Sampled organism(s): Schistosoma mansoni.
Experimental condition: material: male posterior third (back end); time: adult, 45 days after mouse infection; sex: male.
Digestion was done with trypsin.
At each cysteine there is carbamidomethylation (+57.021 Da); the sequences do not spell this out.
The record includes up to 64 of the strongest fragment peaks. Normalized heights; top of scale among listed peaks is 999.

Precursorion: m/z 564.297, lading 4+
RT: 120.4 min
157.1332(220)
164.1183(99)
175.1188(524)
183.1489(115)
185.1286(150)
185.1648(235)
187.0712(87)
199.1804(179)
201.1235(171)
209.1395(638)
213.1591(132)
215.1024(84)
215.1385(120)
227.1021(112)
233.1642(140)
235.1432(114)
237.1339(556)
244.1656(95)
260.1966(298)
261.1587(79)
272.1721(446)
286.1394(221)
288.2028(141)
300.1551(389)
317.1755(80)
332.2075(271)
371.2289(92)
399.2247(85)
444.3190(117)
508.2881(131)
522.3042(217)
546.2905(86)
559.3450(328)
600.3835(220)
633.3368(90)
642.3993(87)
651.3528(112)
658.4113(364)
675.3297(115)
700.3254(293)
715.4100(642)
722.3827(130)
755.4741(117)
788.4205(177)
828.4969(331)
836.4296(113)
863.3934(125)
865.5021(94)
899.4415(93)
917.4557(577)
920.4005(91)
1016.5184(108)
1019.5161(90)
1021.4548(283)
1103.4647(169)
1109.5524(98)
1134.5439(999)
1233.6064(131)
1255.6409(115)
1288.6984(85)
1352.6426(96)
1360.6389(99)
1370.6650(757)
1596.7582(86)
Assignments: 260.1966 is y2 | 444.3190 is y4 | 559.3450 is y5 | 658.4113 is y6 | 237.1339 is b2 | 508.2881 is b5 | 1255.6409 is b11 | 1370.6650 is b12 | 1596.7582 is b14 | 332.2075 is b3-H2O | 1352.6426 is b12-H2O | 209.1395 is a2 | 286.1394 is int. VDA | 300.1551 is int. DAI | 371.2289 is int. VLTG | 399.2247 is int. VDAI
Best hit: HVLTGYGERLEDPEVDAILK
Posterior probability: 90%
PTMs: none; Share of listed intensity explained: 33%; Bond coverage: 8 of 19; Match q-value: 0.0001; Precursor neutral mass: 2253.159 Da; Order not shown by the fragments: H1-V2, L3-G5, Y6-E11, P13-E14, A17-I18, L19-K20